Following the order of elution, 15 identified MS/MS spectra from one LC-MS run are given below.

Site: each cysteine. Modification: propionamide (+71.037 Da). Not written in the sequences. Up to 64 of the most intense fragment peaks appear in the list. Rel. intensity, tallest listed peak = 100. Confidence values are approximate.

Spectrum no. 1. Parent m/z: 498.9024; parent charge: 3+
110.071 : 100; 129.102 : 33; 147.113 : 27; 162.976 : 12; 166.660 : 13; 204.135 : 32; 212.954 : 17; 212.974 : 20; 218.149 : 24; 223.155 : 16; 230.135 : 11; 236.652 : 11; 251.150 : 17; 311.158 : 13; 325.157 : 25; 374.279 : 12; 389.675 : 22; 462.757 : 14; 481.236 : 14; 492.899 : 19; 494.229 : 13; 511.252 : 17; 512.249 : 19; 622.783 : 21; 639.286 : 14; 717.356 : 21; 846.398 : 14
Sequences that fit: {"HLSSSHEANEGQAK": "probable"}
Calculated monoisotopic mass: 1493.6859 Da; Explained intensity: 68%; Backbone bonds with an ion: 6 of 13; Protein's organism: Bos taurus; Observed mass: 1493.685 Da
What each peak is: 110.071 (imm H); 129.102 (y1-18); 147.113 (y1); 218.149 (y2); 223.155 (a2); 251.150 (b2); 325.157 (b6(2+)); 389.675 (b7(2+)); 492.899 (precursor-18(3+)); 494.229 (b5-18); 512.249 (b5); 622.783 (y12(2+)); 639.286 (b12(2+)); 717.356 (y7); 846.398 (y8)

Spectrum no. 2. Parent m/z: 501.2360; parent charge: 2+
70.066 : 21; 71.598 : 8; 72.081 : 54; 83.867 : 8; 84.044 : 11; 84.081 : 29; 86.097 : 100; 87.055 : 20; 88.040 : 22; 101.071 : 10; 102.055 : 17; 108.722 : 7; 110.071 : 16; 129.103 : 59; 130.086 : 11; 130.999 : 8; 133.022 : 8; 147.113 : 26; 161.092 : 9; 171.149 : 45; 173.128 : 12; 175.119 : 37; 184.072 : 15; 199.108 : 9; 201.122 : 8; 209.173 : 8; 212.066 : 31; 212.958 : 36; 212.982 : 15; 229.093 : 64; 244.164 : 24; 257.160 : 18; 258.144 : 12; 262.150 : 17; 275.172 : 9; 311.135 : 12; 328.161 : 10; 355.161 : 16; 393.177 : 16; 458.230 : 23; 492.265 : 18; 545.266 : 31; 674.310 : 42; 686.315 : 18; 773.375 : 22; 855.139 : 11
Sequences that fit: {"NNVESPEGR": "secure"}
Calculated monoisotopic mass: 1000.4574 Da; Explained intensity: 39%; Backbone bonds with an ion: 5 of 8; Protein's organism: Bos taurus; Observed mass: 1000.457 Da
What each peak is: 70.066 (imm P); 72.081 (imm V); 84.044 (imm E-18); 87.055 (a1); 102.055 (imm E); 175.119 (y1); 212.066 (b2-17); 229.093 (b2); 311.135 (b3-17); 328.161 (b3); 458.230 (y4); 545.266 (y5); 674.310 (y6); 773.375 (y7)

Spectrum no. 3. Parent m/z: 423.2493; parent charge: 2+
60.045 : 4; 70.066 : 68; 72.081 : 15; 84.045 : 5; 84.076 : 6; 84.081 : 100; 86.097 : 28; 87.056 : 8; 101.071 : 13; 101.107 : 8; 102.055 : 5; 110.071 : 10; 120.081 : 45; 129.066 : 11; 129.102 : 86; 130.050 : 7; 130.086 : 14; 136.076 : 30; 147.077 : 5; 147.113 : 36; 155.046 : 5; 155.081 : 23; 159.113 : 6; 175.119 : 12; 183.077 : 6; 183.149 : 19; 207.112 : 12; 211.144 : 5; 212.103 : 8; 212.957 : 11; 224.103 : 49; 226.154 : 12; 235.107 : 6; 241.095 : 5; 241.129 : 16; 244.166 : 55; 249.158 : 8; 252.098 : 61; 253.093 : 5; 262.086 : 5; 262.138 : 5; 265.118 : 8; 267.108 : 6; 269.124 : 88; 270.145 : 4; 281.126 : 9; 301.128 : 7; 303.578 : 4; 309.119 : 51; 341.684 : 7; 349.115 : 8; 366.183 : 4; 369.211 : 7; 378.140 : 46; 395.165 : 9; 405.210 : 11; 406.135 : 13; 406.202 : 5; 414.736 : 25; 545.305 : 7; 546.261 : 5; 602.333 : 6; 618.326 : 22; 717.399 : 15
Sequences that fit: {"KVSCIPK": "probable"}
Calculated monoisotopic mass: 844.4841 Da; Explained intensity: 42%; Backbone bonds with an ion: 4 of 6; Protein's organism: Bos taurus; Observed mass: 844.484 Da
What each peak is: 60.045 (imm S); 70.066 (imm P); 72.081 (imm V); 84.081 (imm K-17); 86.097 (imm L/I); 101.107 (a1); 129.102 (y1-18); 130.086 (y1-17); 147.113 (y1); 211.144 (b2-17); 226.154 (y2-18); 244.166 (y2); 341.684 (b6-17(2+)); 414.736 (precursor-17(2+)); 602.333 (b5); 618.326 (y5); 717.399 (y6)

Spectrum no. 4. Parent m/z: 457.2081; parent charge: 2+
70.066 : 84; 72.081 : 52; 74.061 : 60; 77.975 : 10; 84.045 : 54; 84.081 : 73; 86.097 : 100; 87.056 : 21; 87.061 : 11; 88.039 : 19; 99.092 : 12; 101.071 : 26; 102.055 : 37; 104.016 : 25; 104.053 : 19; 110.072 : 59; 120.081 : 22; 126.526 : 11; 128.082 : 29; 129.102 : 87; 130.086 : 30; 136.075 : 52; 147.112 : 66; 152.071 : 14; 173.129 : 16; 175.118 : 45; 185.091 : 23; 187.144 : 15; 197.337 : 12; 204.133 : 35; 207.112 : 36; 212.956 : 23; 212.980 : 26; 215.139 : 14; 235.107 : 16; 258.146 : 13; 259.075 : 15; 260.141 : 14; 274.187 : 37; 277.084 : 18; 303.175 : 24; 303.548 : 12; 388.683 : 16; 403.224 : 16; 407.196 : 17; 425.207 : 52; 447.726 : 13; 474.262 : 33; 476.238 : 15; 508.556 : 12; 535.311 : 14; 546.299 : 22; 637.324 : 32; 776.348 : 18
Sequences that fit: {"M[+15.9949]EYAEVR": "secure"}
Calculated monoisotopic mass: 912.4011 Da; Explained intensity: 28%; Backbone bonds with an ion: 5 of 6; Observed mass: 912.402 Da
What each peak is: 72.081 (imm V); 84.045 (imm E-18); 102.055 (imm E); 104.053 (imm M); 136.075 (imm Y); 175.118 (y1); 259.075 (b2-18); 274.187 (y2); 277.084 (b2); 403.224 (y3); 425.207 (precursor-64(2+)); 474.262 (y4); 637.324 (y5)

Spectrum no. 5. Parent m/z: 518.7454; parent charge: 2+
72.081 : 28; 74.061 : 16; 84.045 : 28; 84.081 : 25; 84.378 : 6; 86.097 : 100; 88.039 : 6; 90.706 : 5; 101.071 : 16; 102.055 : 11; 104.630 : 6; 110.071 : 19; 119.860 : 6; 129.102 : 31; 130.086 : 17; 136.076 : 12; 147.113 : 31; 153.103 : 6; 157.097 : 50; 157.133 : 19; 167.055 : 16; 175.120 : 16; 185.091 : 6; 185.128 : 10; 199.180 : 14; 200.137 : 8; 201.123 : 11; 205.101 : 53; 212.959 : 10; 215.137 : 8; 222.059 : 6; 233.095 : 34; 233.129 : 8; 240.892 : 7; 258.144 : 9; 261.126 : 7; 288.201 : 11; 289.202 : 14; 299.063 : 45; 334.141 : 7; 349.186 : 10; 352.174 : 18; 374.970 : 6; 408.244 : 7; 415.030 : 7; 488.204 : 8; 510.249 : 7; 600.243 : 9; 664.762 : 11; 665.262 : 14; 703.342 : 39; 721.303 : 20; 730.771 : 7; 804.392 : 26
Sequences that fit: {"TMTPEQMAK": "probable"}
Calculated monoisotopic mass: 1035.4729 Da; Explained intensity: 41%; Backbone bonds with an ion: 4 of 8; Protein's organism: Bos taurus; Observed mass: 1035.476 Da
What each peak is: 74.061 (a1); 84.045 (imm E-18); 84.081 (imm K-17); 101.071 (imm Q); 102.055 (imm E); 129.102 (y1-18); 130.086 (y1-17); 147.113 (y1); 200.137 (y2-18); 201.123 (y2-17); 205.101 (a2); 233.095 (b2); 334.141 (b3); 349.186 (y3); 352.174 (y6(2+)); 703.342 (y6); 804.392 (y7)

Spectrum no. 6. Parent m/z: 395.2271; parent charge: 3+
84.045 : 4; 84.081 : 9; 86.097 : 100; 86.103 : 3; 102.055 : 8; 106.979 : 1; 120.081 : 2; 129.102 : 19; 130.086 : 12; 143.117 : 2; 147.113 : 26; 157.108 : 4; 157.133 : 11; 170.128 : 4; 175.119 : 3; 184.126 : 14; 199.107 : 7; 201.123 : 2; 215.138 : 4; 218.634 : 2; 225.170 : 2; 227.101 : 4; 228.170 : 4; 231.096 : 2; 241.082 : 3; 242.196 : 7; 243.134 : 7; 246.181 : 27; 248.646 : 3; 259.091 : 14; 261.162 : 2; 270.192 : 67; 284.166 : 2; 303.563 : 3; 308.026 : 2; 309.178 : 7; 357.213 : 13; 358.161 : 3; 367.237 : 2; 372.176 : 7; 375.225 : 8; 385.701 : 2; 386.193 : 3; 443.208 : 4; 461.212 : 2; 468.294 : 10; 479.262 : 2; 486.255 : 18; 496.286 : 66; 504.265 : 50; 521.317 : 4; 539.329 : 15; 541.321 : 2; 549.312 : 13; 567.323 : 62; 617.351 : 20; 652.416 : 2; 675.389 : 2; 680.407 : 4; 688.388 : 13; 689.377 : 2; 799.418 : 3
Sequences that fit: {"RLPEAIEEVK": "secure"}
Calculated monoisotopic mass: 1182.6608 Da; Explained intensity: 91%; Backbone bonds with an ion: 8 of 9; Protein's organism: Bos taurus; Observed mass: 1182.659 Da
What each peak is: 84.045 (imm E-18); 84.081 (imm K-17); 86.097 (imm L/I); 102.055 (imm E); 129.102 (y1-18); 130.086 (y1-17); 147.113 (y1); 175.119 (b3-18(2+)); 184.126 (b3(2+)); 199.107 (int PE-28); 215.138 (int IE-28); 227.101 (int PE); 228.170 (y2-18); 231.096 (int EE-28); 241.082 (int EE-18); 242.196 (a2); 243.134 (int IE); 246.181 (y2); 248.646 (b4(2+)); 259.091 (int EE); 270.192 (b2); 284.166 (b5(2+)); 309.178 (y5(2+)); 357.213 (y3-18); 358.161 (int EEV); 372.176 (int IEE); 375.225 (y3); 468.294 (a4); 479.262 (b4-17); 486.255 (y4-18); 496.286 (b4); 504.265 (y4); 539.329 (a5); 549.312 (b5-18); 567.323 (b5); 617.351 (y5); 652.416 (a6); 680.407 (b6); 688.388 (y6); 799.418 (y7-18)

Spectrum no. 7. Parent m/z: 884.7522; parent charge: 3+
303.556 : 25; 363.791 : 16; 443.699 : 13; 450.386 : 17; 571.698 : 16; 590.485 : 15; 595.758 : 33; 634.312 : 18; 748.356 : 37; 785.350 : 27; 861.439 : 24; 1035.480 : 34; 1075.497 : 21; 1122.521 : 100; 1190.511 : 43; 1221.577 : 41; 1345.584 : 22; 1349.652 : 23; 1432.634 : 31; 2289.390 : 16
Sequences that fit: {"RLAEAM[+15.9949]DSGQDLQVSCLNTEQTR": "probable"}
Calculated monoisotopic mass: 2651.2279 Da; Explained intensity: 70%; Backbone bonds with an ion: 9 of 22; Protein's organism: Bos taurus; Observed mass: 2651.235 Da
What each peak is: 595.758 (b11(2+)); 634.312 (y5); 748.356 (y6); 785.350 (b7-18); 861.439 (y7); 1035.480 (y8); 1075.497 (b10); 1122.521 (y9); 1190.511 (b11); 1221.577 (y10); 1349.652 (y11)

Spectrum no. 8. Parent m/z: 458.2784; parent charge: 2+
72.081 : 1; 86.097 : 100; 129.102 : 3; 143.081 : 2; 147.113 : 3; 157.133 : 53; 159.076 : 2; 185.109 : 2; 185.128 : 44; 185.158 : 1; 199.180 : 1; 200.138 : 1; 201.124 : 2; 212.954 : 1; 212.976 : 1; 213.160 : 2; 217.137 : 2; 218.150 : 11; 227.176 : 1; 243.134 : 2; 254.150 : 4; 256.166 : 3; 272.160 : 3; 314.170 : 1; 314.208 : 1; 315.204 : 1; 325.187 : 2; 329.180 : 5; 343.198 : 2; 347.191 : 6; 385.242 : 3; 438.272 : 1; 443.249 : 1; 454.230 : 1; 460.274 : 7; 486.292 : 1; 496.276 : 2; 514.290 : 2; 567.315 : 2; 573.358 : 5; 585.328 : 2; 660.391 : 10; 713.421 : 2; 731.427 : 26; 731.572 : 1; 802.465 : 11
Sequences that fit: {"LAASLLEAK": "secure"}
Calculated monoisotopic mass: 914.5437 Da; Explained intensity: 94%; Backbone bonds with an ion: 8 of 8; Observed mass: 914.542 Da
What each peak is: 86.097 (imm L/I); 129.102 (y1-18); 143.081 (int AA); 147.113 (y1); 157.133 (a2); 159.076 (int AS); 185.128 (b2); 199.180 (int LL-28); 200.138 (y2-18); 201.124 (y2-17); 218.150 (y2); 227.176 (int LL); 243.134 (int LE); 254.150 (int ASL-18); 256.166 (b3); 272.160 (int ASL); 314.170 (int LEA); 314.208 (int SLL); 315.204 (a4); 325.187 (b4-18); 329.180 (y3-18); 343.198 (b4); 347.191 (y3); 385.242 (int ASLL); 438.272 (b5-18); 443.249 (y4-17); 460.274 (y4); 573.358 (y5); 660.391 (y6); 713.421 (y7-18); 731.427 (y7); 802.465 (y8)

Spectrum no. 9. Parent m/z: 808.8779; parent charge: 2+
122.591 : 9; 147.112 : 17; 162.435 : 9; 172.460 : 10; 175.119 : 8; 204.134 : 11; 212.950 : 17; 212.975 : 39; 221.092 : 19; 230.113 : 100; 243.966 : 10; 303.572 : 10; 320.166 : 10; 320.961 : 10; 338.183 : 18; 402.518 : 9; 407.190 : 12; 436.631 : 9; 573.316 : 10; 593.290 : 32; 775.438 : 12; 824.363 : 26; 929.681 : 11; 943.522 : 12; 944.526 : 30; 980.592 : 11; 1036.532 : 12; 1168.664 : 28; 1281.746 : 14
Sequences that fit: {"GYVSCVLGCPYEGK": "secure"}
Calculated monoisotopic mass: 1615.7375 Da; Explained intensity: 27%; Backbone bonds with an ion: 8 of 13; Protein's organism: Bos taurus; Observed mass: 1615.741 Da
What each peak is: 147.112 (y1); 204.134 (y2); 221.092 (b2); 320.166 (b3); 407.190 (b4); 593.290 (y5); 824.363 (y7); 1036.532 (y9)

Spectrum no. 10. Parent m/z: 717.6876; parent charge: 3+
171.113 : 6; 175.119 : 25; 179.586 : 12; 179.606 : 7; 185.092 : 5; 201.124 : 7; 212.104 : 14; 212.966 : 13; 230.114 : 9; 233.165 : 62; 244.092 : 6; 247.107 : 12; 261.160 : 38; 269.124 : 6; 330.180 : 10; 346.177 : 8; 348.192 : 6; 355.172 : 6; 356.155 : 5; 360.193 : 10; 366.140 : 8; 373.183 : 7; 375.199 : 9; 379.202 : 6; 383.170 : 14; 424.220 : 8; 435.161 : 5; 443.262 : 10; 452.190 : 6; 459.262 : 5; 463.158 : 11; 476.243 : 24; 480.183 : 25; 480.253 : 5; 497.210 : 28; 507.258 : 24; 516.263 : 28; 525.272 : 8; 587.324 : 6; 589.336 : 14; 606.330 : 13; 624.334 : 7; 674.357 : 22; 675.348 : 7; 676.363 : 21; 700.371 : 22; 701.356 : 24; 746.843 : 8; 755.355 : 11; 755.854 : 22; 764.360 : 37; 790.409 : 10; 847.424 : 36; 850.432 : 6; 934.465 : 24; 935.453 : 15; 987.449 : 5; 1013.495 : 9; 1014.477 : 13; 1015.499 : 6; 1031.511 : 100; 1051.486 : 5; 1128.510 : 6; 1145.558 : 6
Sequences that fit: {"FLYTVPNGNNPSGNSLTAER": "secure"}
Calculated monoisotopic mass: 2150.0392 Da; Explained intensity: 68%; Backbone bonds with an ion: 14 of 19; Protein's organism: Bos taurus; Observed mass: 2150.041 Da
What each peak is: 175.119 (y1); 185.092 (int PS); 201.124 (int TV); 212.104 (int PN); 230.114 (y4-17(2+)); 233.165 (a2); 261.160 (b2); 269.124 (int PNG); 356.155 (int NPSG); 375.199 (y3); 383.170 (int PNGN); 424.220 (b3); 476.243 (y4); 497.210 (int PNGNN); 507.258 (b4-18); 516.263 (y10(2+)); 525.272 (b4); 589.336 (y5); 606.330 (b5-18); 624.334 (b5); 676.363 (y6); 755.355 (y15-18(2+)); 755.854 (y15-17(2+)); 764.360 (y15(2+)); 790.409 (y7); 847.424 (y8); 934.465 (y9); 1013.495 (y10-18); 1014.477 (y10-17); 1031.511 (y10); 1128.510 (y11-17); 1145.558 (y11)

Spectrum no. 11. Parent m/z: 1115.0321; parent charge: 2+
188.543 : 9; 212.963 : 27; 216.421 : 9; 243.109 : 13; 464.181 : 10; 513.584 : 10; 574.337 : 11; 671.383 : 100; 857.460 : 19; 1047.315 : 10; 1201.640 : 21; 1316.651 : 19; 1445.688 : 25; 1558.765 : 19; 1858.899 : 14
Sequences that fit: {"NQQDGQLEDSSGLWPGAGTIR": "probable"}
Calculated monoisotopic mass: 2228.0458 Da; Explained intensity: 76%; Backbone bonds with an ion: 9 of 20; Protein's organism: Bos taurus; Observed mass: 2228.050 Da
What each peak is: 243.109 (b2); 574.337 (y6); 671.383 (y7); 857.460 (y8); 1201.640 (y12); 1316.651 (y13); 1445.688 (y14); 1558.765 (y15); 1858.899 (y18)

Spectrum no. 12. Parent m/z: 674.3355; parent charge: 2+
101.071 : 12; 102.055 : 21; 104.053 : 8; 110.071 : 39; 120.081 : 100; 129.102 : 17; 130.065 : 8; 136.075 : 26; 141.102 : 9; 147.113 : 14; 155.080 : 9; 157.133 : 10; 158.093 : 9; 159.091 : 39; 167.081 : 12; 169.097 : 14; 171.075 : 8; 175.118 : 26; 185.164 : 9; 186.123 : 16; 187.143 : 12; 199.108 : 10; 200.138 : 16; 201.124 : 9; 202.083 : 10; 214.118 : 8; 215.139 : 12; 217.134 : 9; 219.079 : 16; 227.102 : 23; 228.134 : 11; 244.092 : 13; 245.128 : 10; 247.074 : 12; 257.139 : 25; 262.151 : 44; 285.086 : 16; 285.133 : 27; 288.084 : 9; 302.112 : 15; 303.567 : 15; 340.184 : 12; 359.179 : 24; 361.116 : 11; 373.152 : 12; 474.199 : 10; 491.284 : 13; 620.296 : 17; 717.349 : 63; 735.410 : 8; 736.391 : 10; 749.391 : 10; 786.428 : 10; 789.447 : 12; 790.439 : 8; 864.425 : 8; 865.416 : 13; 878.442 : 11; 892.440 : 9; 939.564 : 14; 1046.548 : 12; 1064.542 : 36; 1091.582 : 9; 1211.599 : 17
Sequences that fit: {"WDAWNALGSLSK": "probable"}
Calculated monoisotopic mass: 1346.6619 Da; Explained intensity: 12%; Backbone bonds with an ion: 5 of 11; Protein's organism: Bos taurus; Observed mass: 1346.656 Da
What each peak is: 129.102 (y1-18); 147.113 (y1); 159.091 (imm W); 302.112 (b2); 373.152 (b3); 491.284 (y5); 789.447 (y8); 1046.548 (y10)
Likely also present: DMNLTLEPEIFPAATDSR/3 at m/z 673.99, with 175.118 (y1); 247.074 (b2); 262.151 (y2); 361.116 (b3); 474.199 (b4); 620.296 (y6); 717.349 (y7); 864.425 (y8)

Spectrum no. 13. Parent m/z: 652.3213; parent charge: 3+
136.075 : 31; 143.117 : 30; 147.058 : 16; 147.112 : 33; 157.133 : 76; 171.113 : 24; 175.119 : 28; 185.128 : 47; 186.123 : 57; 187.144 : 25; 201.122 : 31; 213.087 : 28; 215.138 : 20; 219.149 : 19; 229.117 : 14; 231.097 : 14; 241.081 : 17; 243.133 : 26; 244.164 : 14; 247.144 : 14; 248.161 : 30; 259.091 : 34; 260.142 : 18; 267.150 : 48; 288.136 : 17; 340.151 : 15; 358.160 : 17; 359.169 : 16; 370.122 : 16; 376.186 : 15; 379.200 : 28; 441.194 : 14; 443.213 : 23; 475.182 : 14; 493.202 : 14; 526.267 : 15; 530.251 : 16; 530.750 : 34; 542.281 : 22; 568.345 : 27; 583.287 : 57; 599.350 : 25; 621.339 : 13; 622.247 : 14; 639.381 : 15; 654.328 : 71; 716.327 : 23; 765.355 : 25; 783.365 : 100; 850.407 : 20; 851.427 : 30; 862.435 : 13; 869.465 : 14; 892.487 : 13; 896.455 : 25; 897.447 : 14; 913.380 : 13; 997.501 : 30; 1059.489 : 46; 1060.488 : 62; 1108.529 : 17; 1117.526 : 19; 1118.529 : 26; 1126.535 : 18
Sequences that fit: {"ALEEVCIETIEAGFMTK": "secure"}
Calculated monoisotopic mass: 1953.9428 Da; Explained intensity: 57%; Backbone bonds with an ion: 14 of 16; Protein's organism: Bos taurus; Observed mass: 1953.942 Da
What each peak is: 147.112 (y1); 157.133 (a2); 185.128 (b2); 187.144 (int TI-28); 201.122 (int EV-28); 213.087 (int ET-18); 215.138 (int TI); 229.117 (int EV); 231.097 (int ET); 241.081 (int EE-18); 243.133 (int LE); 248.161 (y2); 259.091 (int EE); 260.142 (int CI-28); 288.136 (int CI); 340.151 (int EEV-18); 358.160 (int EEV); 379.200 (y3); 443.213 (b4); 526.267 (y4); 542.281 (b5); 583.287 (y5); 654.328 (y6); 716.327 (b6); 765.355 (y7-18); 783.365 (y7); 896.455 (y8); 997.501 (y9); 1059.489 (b9); 1108.529 (y10-18); 1126.535 (y10)

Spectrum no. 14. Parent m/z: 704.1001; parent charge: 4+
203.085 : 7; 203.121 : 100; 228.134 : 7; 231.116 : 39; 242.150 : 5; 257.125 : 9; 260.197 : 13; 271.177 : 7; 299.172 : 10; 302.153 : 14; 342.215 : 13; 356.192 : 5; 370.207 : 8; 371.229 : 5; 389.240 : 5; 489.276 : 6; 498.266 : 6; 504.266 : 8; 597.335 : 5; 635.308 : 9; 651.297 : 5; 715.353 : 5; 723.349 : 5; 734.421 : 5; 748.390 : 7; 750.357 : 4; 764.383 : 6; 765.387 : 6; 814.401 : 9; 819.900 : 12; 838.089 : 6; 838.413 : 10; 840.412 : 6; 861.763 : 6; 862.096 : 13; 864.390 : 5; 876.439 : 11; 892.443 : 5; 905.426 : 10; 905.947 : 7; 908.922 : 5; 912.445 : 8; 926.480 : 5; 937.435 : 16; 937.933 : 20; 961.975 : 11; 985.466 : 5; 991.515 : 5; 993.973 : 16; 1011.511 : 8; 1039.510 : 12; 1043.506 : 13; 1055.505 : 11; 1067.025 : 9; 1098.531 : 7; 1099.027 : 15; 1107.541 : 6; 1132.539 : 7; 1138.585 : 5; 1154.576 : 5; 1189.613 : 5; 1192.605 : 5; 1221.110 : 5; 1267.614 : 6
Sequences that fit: {"VMAAGGLQVLGHM[+15.9949]HQEVYQIMDEIK": "probable"}
Calculated monoisotopic mass: 2812.3710 Da; Explained intensity: 71%; Backbone bonds with an ion: 18 of 24; Protein's organism: Bos taurus; Observed mass: 2812.371 Da
What each peak is: 203.085 (int MA); 203.121 (a2); 228.134 (int QV); 231.116 (b2); 242.150 (int LQ); 257.125 (int AAGG); 260.197 (y2); 299.172 (int GLQ); 302.153 (b3); 356.192 (int GGLQ); 371.229 (y3-18); 389.240 (y3); 504.266 (y4); 635.308 (y5); 748.390 (y6); 814.401 (y21(3+)); 838.089 (y22(3+)); 838.413 (b16(2+)); 861.763 (y23(3+)); 862.096 (y23(3+)+i); 876.439 (y7); 908.922 (y14(2+)); 937.435 (y15(2+)); 937.933 (y15(2+)+i); 961.975 (y16-64(2+)); 985.466 (y16-17(2+)); 993.973 (y16(2+)); 1011.511 (y17-64(2+)); 1039.510 (y8); 1043.506 (y17(2+)); 1098.531 (y18-18(2+)); 1099.027 (y18-17(2+)); 1107.541 (y18(2+)); 1138.585 (y9); 1192.605 (y20(2+)); 1221.110 (y21(2+)); 1267.614 (y10)

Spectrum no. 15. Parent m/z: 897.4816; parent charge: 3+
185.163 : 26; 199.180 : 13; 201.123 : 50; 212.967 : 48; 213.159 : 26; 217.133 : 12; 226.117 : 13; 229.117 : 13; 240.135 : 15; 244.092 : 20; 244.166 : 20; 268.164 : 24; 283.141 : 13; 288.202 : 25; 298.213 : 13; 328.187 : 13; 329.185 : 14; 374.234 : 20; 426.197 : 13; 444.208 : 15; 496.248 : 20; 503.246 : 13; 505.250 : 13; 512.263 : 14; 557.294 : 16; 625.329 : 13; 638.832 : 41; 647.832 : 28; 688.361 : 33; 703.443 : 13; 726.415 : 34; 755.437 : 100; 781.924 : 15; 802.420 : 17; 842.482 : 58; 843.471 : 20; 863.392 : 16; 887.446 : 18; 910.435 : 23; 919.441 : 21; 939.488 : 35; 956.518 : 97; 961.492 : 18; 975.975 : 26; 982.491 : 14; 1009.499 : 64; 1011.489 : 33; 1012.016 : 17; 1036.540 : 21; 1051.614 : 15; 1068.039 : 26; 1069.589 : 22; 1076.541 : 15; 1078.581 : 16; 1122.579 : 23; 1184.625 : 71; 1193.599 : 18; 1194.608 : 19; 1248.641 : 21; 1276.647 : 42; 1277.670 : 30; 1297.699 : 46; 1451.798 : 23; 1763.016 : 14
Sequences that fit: {"KLDTM[+15.9949]GFTVLATVLDLNSPGALELR": "probable"}
Calculated monoisotopic mass: 2689.4361 Da; Explained intensity: 59%; Backbone bonds with an ion: 11 of 24; Protein's organism: Bos taurus; Observed mass: 2689.423 Da
What each peak is: 185.163 (int VL-28); 201.123 (int TV); 213.159 (int VL); 226.117 (int PGA); 229.117 (int LD); 288.202 (y2); 328.187 (int VLD); 496.248 (b9-18(2+)); 505.250 (b9(2+)); 638.832 (b12-18(2+)); 647.832 (b12(2+)); 688.361 (b13-18(2+)); 755.437 (y7); 802.420 (b15-18(2+)); 842.482 (y8); 910.435 (b8); 939.488 (y9-17); 956.518 (y9); 1009.499 (b9); 1036.540 (b20-18(2+)); 1069.589 (y10); 1122.579 (b10); 1184.625 (y11); 1193.599 (b23-17(2+)); 1276.647 (b12-18); 1277.670 (b12-17); 1297.699 (y12); 1763.016 (y17-18)

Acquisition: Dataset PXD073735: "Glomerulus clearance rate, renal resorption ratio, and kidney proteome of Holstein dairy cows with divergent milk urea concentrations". The origin of the sample is Bos taurus. The sample: strain: German Holstein; material: kidney cortex and medulla; medium: total mixed ration, 15% crude protein. Proteins were digested with trypsin. The mass spectrometer was Q Exactive HF.